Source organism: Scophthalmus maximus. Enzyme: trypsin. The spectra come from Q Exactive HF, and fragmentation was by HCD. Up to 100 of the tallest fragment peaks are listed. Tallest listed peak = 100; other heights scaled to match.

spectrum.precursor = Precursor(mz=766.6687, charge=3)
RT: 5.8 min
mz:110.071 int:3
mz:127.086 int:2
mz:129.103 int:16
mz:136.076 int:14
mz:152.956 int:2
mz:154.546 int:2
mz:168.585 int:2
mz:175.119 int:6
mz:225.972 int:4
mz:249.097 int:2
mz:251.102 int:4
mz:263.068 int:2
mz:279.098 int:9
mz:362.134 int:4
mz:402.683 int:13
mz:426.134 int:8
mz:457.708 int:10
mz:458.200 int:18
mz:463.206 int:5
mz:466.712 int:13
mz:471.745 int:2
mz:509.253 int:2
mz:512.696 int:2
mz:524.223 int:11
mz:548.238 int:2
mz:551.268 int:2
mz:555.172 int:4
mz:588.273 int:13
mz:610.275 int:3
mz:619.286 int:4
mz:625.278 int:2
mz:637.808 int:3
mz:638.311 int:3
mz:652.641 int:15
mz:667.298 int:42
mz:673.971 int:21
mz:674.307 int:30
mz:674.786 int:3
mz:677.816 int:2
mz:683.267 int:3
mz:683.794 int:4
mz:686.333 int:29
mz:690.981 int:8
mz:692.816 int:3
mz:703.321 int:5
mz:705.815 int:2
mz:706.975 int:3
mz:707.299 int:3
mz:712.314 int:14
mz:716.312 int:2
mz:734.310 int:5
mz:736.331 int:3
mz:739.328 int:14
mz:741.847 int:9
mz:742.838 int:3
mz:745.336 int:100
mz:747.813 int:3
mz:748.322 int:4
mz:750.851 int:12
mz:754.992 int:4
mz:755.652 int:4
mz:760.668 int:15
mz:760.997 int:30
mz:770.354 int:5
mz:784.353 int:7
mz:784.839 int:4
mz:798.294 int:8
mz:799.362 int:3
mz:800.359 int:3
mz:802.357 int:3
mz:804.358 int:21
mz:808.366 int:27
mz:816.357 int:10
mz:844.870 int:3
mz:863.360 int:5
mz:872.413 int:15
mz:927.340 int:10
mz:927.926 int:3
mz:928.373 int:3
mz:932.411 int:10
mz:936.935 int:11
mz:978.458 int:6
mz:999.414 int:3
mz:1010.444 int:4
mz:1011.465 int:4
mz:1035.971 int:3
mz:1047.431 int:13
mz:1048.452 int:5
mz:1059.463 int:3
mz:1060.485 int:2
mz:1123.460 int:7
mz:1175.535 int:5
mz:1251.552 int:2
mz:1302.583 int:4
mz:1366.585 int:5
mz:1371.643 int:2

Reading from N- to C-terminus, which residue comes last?
R = arginine.

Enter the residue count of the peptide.
Peptide length = 18 residues.

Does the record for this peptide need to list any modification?
Yes. What should be reported: oxidation on M3 and carbamidomethylation on C16.

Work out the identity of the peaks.
| m/z | ion |
|---|---|
| 110.071 | imm H |
| 136.076 | imm Y |
| 175.119 | y1 |
| 251.102 | a2 |
| 263.068 | internal DM[Oxidation] |
| 279.098 | b2 |
| 362.134 | b3-CH4SO |
| 402.683 | y6++ |
| 426.134 | b3 |
| 458.200 | y7-NH3++ |
| 463.206 | y3 |
| 466.712 | y7++ |
| 512.696 | b8++ |
| 524.223 | y8++ |
| 555.172 | b4 |
| 588.273 | y9++ |
| 610.275 | y4 |
| 637.808 | y10++ |
| 638.311 | y10++ isotope |
| 667.298 | y5 |
| 673.971 | y16+++ |
| 674.307 | y16+++ isotope |
| 674.786 | b11-H2O++ |
| 677.816 | y11-NH3++ |
| 683.267 | b5 |
| 683.794 | b11++ |
| 686.333 | y11++ |
| 712.314 | y17+++ |
| 741.847 | y12-H2O++ |
| 745.336 | precursor-CH4SO+++ |
| 747.813 | b12++ |
| 748.322 | b12++ isotope |
| 750.851 | y12++ |
| 760.668 | precursor-H2O+++ |
| 760.997 | precursor-NH3+++ |
| 798.294 | b6 |
| 799.362 | y13-H2O++ |
| 804.358 | y6 |
| 808.366 | y13++ |
| 816.357 | b13++ |
| 844.870 | b14++ |
| 872.413 | y14++ |
| 927.340 | b7 |
| 927.926 | y15-H2O++ |
| 932.411 | y7 |
| 936.935 | y15++ |
| 978.458 | y16-CH4SO++ |
| 1010.444 | y16++ |
| 1047.431 | y8 |
| 1059.463 | y17-NH3++ |
| 1123.460 | b9 |
| 1175.535 | y9 |
| 1251.552 | b10 |
| 1302.583 | b11-CH4SO |
| 1366.585 | b11 |
| 1371.643 | y11 |

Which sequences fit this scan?
YDM[Oxidation]EKDEPVKDQHGFC[Carbamidomethyl]QR
Probability: 99%